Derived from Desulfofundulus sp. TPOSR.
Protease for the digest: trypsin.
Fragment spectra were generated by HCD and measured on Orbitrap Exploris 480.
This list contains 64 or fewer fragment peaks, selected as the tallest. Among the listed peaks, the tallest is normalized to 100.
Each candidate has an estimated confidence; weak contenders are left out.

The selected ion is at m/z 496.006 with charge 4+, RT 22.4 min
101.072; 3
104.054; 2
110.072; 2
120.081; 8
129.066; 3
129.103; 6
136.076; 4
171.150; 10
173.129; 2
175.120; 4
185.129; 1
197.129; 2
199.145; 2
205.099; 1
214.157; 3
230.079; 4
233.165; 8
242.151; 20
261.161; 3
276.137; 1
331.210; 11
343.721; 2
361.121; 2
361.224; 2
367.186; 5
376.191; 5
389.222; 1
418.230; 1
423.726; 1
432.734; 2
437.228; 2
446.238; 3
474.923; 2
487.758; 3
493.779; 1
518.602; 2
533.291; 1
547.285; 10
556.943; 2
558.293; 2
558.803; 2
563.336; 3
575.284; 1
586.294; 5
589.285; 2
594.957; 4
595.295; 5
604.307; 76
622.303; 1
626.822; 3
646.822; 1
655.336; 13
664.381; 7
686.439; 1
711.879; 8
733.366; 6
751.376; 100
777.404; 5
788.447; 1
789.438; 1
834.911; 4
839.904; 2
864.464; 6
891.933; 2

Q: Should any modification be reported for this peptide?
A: No reportable modification.

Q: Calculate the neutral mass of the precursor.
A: Neutral mass = 4 × (m/z − 1.00728) = 1979.995 Da.

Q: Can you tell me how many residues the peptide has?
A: Residue count: 17.

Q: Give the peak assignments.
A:
175.120	y1+ +R
686.439	y5+
343.721	y5++
493.779	y8++ +QGD
558.293	y9++ +E
626.822	y10++ +H
655.336	y11++ +G
437.228	y11+++
711.879	y12++ +L
474.923	y12+++
777.404	y13++ +M
518.602	y13+++
834.911	y14++ +D
556.943	y14+++
891.933	y15++ +N
594.957	y15+++
199.145	b2+ +VV
646.822	y11-NH3++
171.150	a2+
101.072	imm(Q)
104.054	imm(M)
110.072	imm(H)
595.295	y15+++ M+1

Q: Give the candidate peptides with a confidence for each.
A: VVNDMLGHEQGDELLRR 99%

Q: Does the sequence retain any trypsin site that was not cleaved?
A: Total missed: 1 (after R16).

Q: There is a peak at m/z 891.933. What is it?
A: m/z 891.933: y15++, the last 15 residues (NDMLGHEQGDELLRR), charge 2+.